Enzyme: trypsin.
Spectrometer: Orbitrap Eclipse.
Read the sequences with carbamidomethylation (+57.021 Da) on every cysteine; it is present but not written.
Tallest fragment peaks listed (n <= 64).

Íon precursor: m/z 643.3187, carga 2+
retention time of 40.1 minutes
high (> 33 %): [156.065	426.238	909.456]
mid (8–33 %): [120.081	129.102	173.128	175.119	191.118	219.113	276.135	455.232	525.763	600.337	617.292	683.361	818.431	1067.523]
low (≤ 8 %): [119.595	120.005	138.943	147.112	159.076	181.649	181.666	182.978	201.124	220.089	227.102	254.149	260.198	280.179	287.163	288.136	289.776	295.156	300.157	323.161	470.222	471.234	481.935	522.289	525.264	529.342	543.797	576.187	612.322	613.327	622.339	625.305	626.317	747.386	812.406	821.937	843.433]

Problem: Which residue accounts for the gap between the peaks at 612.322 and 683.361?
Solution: With a residue mass of 71.037, alanine (A) matches the gap of 71.039.

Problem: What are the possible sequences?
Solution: AFGTPEANSVHR, probability 99%

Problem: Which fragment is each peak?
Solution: y8 909.456, a2 191.118, y8^2 455.232, y6 683.361, y1 175.119, y10 1067.523, imm(F) 120.081, b2 219.113, b3 276.135, y10-18^2+i 525.763, y7 812.406, y10-18^2 525.264, y5 612.322, y2-17 295.156

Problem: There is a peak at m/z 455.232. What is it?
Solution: What appears at m/z 455.232 is y8^2, namely the last 8 residues (PEANSVHR), charge 2+.